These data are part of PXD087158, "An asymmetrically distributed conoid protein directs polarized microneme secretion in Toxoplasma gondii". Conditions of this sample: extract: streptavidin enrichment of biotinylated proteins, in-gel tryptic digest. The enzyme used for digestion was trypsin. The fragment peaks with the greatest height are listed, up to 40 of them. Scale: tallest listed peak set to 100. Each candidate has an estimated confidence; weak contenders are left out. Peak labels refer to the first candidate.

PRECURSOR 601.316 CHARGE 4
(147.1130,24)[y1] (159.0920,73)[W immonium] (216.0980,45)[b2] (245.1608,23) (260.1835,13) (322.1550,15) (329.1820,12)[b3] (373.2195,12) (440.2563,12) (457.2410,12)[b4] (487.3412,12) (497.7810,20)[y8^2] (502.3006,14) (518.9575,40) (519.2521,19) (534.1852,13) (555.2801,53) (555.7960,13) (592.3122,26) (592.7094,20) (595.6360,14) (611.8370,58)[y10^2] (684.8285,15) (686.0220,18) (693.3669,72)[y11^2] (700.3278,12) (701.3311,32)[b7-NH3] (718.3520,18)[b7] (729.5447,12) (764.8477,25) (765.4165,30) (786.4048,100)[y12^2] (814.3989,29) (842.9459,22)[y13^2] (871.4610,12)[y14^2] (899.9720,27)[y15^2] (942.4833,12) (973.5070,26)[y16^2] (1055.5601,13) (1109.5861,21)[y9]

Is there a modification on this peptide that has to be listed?
Yes, namely deamidation on N12.

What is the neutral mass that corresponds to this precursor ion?
Subtract 1.00728 from the m/z and multiply the result by 4: 2401.235 Da.

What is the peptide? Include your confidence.
TNIQFGGLWYLN[+0.9840]DKKDTFLK
Chance of being right: 0.95
Also possible: n/a

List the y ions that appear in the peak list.
y1, y8, y9, y10, y11, y12, y13, y14, y15 and y16.

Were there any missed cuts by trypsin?
2: after K14 and K15.

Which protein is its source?
Eukaryotic porin protein (TGME49_263300, A0A125YUK0), residues 221 to 240.